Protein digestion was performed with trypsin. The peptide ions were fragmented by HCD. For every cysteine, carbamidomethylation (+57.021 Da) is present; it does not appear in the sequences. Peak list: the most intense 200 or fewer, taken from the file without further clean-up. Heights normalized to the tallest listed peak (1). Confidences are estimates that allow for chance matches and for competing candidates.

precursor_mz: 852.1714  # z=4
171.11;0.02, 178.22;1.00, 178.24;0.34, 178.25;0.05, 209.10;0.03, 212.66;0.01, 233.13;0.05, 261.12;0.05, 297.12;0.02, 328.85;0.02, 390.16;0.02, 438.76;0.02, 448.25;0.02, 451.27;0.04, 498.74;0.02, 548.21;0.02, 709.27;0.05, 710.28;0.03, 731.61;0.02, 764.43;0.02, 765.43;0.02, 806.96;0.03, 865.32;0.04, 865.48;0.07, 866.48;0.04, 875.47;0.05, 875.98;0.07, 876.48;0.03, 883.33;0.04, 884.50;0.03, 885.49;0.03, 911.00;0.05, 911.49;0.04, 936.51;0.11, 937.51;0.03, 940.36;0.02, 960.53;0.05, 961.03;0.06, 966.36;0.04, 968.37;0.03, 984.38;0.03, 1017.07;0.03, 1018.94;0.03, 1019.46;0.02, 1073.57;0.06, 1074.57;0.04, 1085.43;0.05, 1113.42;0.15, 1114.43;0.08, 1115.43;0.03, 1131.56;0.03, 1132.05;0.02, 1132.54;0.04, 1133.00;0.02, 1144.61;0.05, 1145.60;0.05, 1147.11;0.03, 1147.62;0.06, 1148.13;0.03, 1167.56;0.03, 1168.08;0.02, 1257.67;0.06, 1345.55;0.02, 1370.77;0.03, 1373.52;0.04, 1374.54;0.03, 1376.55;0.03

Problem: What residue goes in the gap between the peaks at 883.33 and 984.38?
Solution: The difference is 101.05, which corresponds to threonine (T), residue mass 101.05.

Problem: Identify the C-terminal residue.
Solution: R (arginine).

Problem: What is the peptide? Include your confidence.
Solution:
1. RCYGGDSSTEPYIVAHNQLLAHATVVDLYR (secure, 99%)

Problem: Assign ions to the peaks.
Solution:
451.27	y3
548.21	b10-H2O++
709.27	b6
710.28	b6 13C
764.43	y6
765.43	y6 13C
806.96	y14++
865.32	b8-H2O
865.48	y7
866.48	y7 13C
875.47	y15++
875.98	y15++ 13C
876.48	y15++ 13C2
883.33	b8
911.00	y16++
911.49	y16++ 13C
936.51	y8
937.51	y8 13C
960.53	y17++
961.03	y17++ 13C
966.36	b9-H2O
984.38	b9
1017.07	y18++
1073.57	y9
1074.57	y9 13C
1085.43	a10
1113.42	b10
1114.43	b10 13C
1115.43	b10 13C2
1144.61	y10
1145.60	y10 13C
1147.11	y20++
1147.62	y20++ 13C
1148.13	y20++ 13C2
1257.67	y11
1345.55	a12
1370.77	y12
1373.52	b12

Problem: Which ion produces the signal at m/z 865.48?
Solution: Identity of m/z 865.48: y7 - the last 7 residues (TVVDLYR), charge 1+.

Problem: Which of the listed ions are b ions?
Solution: b6, b8, b9, b10 and b12.